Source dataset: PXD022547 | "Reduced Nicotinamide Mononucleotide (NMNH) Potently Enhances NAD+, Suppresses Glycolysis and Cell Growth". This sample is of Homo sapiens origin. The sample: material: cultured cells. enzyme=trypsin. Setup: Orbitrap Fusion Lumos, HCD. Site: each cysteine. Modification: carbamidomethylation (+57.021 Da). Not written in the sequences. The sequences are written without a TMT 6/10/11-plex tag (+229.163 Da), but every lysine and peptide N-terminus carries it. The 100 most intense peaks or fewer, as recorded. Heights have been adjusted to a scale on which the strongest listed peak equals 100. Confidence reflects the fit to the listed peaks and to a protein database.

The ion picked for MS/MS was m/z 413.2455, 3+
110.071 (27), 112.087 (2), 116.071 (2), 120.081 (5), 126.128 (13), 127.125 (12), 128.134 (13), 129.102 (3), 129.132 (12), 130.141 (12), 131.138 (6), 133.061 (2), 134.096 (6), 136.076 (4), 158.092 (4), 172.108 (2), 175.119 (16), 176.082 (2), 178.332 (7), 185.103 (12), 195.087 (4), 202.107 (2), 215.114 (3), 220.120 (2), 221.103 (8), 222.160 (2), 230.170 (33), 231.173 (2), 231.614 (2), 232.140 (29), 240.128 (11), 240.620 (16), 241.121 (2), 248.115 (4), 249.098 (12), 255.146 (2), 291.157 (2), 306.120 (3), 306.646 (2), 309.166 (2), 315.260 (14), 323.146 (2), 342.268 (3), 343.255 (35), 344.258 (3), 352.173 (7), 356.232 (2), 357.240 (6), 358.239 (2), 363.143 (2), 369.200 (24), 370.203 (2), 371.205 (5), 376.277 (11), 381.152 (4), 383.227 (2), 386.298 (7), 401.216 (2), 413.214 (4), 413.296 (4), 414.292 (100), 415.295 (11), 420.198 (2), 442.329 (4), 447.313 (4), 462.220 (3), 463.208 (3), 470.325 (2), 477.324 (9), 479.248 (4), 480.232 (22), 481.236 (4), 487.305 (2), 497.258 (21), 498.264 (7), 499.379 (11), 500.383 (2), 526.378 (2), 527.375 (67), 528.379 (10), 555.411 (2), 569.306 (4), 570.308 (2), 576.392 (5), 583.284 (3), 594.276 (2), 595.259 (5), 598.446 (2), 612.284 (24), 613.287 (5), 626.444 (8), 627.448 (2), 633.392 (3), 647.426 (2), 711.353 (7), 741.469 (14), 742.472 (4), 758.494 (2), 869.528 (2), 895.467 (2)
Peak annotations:
m/z 175.119: y1
m/z 232.140: y2
m/z 369.200: y3
m/z 185.103: y3 2+
m/z 497.258: y4
m/z 612.284: y5
m/z 306.646: y5 2+
m/z 711.353: y6
m/z 895.467: y8
m/z 343.255: b1
m/z 527.375: b3
m/z 626.444: b4
m/z 741.469: b5
m/z 869.528: b6
m/z 158.092: y1-NH3
m/z 215.114: y2-NH3
m/z 352.173: y3-NH3
m/z 479.248: y4-H2O
m/z 480.232: y4-NH3
m/z 240.620: y4-NH3 2+
m/z 594.276: y5-H2O
m/z 595.259: y5-NH3
m/z 315.260: a1
m/z 386.298: a2
m/z 499.379: a3
m/z 598.446: a4
m/z 195.087: internal HG
m/z 323.146: internal QHG
m/z 381.152: internal DQH
m/z 110.071: Imm-H
m/z 112.087: Imm-R-NH3
m/z 230.170: intact tag
m/z 126.128: reporter
m/z 127.125: reporter
m/z 128.134: reporter
m/z 129.132: reporter
m/z 130.141: reporter
m/z 131.138: reporter
m/z 231.173: intact tag isotope
m/z 241.121: y4-NH3 2+ isotope
m/z 344.258: b1 isotope
m/z 370.203: y3 isotope
m/z 481.236: y4-NH3 isotope
m/z 498.264: y4 isotope
m/z 500.383: a3 isotope
m/z 528.379: b3 isotope
m/z 613.287: y5 isotope
m/z 627.448: b4 isotope
m/z 742.472: b5 isotope
First choice: IALVDQHGR
Confidence: secure, 99%
Modified residues: only the fixed ones
Molecular formula: C51[13C]4H93N16[15N]O15
Calculated mass: 1236.7142 Da
Share of listed intensity explained: 65%
Bond coverage: 7 of 8
Protein match: Malonate--CoA ligase ACSF3, mitochondrial (ACSF3, Q4G176)
Species: Homo sapiens
Residues whose order the peaks leave open: A2-L3